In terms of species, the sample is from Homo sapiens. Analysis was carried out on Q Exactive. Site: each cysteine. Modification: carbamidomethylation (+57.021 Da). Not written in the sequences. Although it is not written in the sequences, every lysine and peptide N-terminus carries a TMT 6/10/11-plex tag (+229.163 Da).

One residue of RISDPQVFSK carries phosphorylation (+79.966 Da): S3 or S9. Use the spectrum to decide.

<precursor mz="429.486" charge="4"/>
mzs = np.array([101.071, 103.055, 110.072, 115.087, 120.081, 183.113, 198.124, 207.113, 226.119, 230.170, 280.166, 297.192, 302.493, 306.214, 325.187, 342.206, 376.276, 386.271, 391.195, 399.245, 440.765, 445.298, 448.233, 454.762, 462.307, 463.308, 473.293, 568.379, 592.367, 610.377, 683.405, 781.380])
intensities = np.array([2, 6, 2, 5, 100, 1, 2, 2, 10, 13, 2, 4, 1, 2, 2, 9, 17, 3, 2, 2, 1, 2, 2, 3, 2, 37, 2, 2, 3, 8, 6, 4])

Result: site S3, RIS[+79.9663]DPQVFSK. Looking at y(2) at 463.308, y(3) at 610.377 and b(4) at 781.380, the match is with S3, not with S9.

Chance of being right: 0.99
Interpreted peaks:
mz,ion
376.276,y(1) +K
463.308,y(2) +S
610.377,y(3) +F
386.271,b(1) +R
781.380,b(4) +IS[+79.9663]D
391.195,b(4)^2+
445.298,y(2)-H2O
592.367,y(3)-H2O
568.379,b(3)-H3PO4
683.405,b(4)-H3PO4
342.206,b(4)-H3PO4^2+
454.762,b(6)-H3PO4^2+
198.124,int(PQ-CO)
226.119,int(PQ)
325.187,int(PQV)
101.071,immonium Q
120.081,immonium F
230.170,intact tag